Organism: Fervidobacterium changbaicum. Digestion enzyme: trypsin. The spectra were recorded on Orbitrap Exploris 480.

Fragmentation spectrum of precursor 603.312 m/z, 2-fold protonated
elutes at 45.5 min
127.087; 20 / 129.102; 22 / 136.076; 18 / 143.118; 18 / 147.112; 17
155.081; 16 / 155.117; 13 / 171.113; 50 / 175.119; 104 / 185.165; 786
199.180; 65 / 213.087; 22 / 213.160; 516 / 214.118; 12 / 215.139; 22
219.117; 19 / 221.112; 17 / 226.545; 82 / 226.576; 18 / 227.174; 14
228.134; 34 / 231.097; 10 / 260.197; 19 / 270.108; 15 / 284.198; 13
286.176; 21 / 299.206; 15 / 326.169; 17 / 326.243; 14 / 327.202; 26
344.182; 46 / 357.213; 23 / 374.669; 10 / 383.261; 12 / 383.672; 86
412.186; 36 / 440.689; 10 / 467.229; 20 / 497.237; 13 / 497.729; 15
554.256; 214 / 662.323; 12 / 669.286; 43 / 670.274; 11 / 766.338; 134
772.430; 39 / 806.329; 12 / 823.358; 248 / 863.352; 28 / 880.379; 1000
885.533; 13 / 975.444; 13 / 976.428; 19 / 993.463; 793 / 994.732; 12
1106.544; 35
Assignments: {"127.09": "int(GP-CO)", "136.08": "immonium Y", "143.12": "int(IG-CO)", "155.08": "int(GP)", "171.11": "int(IG)", "175.12": "y1", "185.17": "a2", "199.18": "int(II-CO)", "213.09": "int(PD)", "213.16": "b2", "227.17": "int(II)", "228.13": "int(IGG)", "270.11": "int(GPD)", "284.20": "int(IIG)", "326.24": "b3", "374.67": "y6-H2O^2", "383.26": "b4", "383.67": "y6^2", "412.19": "y7^2", "440.69": "y8^2", "467.23": "y3", "497.24": "y9^2", "554.26": "y4", "669.29": "y5", "766.34": "y6", "806.33": "y7-NH3", "823.36": "y7", "863.35": "y8-NH3", "880.38": "y8", "975.44": "y9-H2O", "976.43": "y9-NH3", "993.46": "y9", "1106.54": "y10"}
Likeliest peptide: VIIGGPDSYER (0.99)
Elemental formula: C53H84N14O18 | Theoretical neutral mass: 1204.6088 Da | Intensity explained: 90%